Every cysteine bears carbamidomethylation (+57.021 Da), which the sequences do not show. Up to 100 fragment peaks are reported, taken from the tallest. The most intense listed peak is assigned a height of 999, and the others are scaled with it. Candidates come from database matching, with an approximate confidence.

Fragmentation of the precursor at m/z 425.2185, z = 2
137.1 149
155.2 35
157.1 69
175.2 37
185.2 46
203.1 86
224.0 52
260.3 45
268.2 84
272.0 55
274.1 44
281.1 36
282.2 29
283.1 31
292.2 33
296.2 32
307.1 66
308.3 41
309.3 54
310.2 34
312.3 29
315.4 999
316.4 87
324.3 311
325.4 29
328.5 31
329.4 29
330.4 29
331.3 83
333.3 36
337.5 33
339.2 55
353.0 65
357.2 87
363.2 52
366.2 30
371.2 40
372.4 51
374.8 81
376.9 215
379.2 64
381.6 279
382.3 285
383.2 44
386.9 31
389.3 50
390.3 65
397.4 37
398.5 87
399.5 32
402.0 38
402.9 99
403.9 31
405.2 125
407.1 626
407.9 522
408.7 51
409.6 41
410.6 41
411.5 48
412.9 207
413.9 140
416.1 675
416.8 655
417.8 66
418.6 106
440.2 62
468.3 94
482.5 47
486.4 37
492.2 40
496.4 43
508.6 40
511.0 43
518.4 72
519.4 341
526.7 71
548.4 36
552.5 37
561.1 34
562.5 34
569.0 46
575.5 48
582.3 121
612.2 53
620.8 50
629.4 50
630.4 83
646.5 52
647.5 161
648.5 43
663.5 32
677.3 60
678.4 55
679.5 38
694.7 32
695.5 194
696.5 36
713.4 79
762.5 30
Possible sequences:
  SDQHNLK(+8) (confident, 99%)
Molecular formula: C28[13C]6H56N10[15N]2O13
Calculated monoisotopic mass: 848.4232 Da
Precursor mass error: -0.9 ppm
Bonds covered: 6 of 6
Protein: HTH-type transcriptional regulator MgrA (mgrA, P0C1S0)
Position in protein: 2-8
Observed mass: 848.422 Da
Ion assignments:
| m/z | ion |
|---|---|
| 416.1 | parent-H2O 2+ |
| 519.4 | y4 |
| 324.3 | y5 2+ |
| 382.3 | y3 |
| 695.5 | b6 |
| 647.5 | y5 |
| 137.1 | y1-H2O |
| 582.3 | b5 |
| 468.3 | b4 |
| 203.1 | b2 |
| 268.2 | y2 |
| 630.4 | y5-NH3 |
| 331.3 | b3 |
| 677.3 | b6-H2O |
| 185.2 | b2-H2O |
| 383.2 | y3 isotope |
| 648.5 | y5 isotope |
| 175.2 | a2 |
| 696.5 | b6 isotope |
| 155.2 | y1 |
| 762.5 | y6 |

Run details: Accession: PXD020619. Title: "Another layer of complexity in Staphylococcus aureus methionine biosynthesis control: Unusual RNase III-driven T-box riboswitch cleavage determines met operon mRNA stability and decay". Organism of origin: Staphylococcus aureus subsp. aureus str. Newman. The protease here was trypsin. Frag. method: CID. Fragment m/z values are accurate only to about 0.5.